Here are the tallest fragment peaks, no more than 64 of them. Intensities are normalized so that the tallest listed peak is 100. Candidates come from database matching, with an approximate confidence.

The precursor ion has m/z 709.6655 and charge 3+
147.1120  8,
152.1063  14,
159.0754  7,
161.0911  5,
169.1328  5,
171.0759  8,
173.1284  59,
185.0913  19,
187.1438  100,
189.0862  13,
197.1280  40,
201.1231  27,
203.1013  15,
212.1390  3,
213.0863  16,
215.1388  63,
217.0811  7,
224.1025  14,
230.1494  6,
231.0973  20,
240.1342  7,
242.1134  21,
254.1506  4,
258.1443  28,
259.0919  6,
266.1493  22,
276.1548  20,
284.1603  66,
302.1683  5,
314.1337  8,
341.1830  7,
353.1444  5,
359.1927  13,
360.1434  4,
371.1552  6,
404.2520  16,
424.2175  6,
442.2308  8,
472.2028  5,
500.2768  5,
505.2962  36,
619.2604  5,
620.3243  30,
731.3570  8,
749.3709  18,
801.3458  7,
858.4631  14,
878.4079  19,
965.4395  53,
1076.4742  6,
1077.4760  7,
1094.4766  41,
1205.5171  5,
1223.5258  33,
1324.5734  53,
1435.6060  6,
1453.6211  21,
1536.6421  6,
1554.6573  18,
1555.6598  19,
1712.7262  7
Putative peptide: ITSLGTTETEESEEDTKEK
Assignment confidence: 0.99
Alternatives: none close
Elemental formula: C86H143N21O41
Theoretical neutral mass: 2125.9750 Da
Share of listed intensity explained: 86%
Cleavages seen: 16 of 18
From protein: Protein HHL1, chloroplastic (LOC100306628, C6T081)
Location: 216-234
Organism: Glycine max
Labelled peaks:
mz,ion
147.11,y1
159.08,int. GT
161.09,int. TS-CO
171.08,int. TS-H2O
173.13,int. SL-CO
185.09,int. TT-H2O
187.14,a2
189.09,int. TS
197.13,b2-H2O
201.12,int. SL
203.10,int. TT
212.14,int. TK-H2O
213.09,int. TE-H2O
215.14,b2
217.08,int. ES
230.15,int. TK
231.10,int. TE
258.14,y2-H2O
259.09,int. EE
276.15,y2
284.16,b3-H2O
302.17,b3
341.18,int. TKE-H2O
359.19,int. TKE
404.25,y3
505.30,y4
620.32,y5
731.36,y6-H2O
749.37,y6
878.41,y7
965.44,y8
1076.47,y9-H2O
1077.48,y9-H2O M+1
1094.48,y9
1205.52,y10-H2O
1223.53,y10
1324.57,y11
1435.61,y12-H2O
1453.62,y12
1536.64,y13-H2O
1554.66,y13
1555.66,y13 M+1
1712.73,y15

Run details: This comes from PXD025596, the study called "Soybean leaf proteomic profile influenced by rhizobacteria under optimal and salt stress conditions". Source organism: Glycine max. Sample details: material: leaf; setting: growth chamber, vermiculite; time: 28 days after planting. Proteolysis was carried out with trypsin. Spectrometer: Q Exactive HF.